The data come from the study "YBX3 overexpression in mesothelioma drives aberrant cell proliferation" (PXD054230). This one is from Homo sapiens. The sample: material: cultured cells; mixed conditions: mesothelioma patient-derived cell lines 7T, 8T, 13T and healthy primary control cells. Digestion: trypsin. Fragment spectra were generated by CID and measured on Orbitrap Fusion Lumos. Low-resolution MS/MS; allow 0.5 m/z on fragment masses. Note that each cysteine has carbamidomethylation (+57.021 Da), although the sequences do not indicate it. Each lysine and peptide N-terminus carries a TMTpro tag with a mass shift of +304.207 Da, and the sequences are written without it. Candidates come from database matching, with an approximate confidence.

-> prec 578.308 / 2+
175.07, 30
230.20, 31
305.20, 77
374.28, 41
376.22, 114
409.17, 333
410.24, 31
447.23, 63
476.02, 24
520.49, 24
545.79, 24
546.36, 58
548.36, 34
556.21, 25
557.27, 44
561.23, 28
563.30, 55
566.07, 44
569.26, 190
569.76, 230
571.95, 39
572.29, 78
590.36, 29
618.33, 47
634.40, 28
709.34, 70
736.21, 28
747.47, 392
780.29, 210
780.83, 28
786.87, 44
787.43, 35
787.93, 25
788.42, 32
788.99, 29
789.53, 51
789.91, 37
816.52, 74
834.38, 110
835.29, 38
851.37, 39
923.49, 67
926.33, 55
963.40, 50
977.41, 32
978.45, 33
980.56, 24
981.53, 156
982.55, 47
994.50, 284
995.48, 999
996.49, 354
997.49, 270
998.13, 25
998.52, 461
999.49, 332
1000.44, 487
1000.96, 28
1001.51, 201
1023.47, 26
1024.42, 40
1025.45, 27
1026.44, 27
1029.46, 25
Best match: AAGNESFR (98%)
Mods: only the fixed ones
Backbone bonds with an ion: 6 of 7
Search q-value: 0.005
Source protein: Mitochondrial import receptor subunit TOM34 (TOMM34, Q15785)
Residues: 14-21
Measured neutral mass: 1154.601 Da
Order not shown by the fragments: G3-N4
Peak labels:
747.47: b5+
409.17: y3+
780.29: y7+
569.26: parent-H2O++
981.53: b7+
376.22: b1+
834.38: b6+
305.20: y2-NH3+
709.34: y6+
447.23: b2+
963.40: b7-H2O+
982.55: b7+ 13C
618.33: b4+
835.29: b6+ 13C
410.24: y3+ 13C
175.07: y1+
590.36: a4+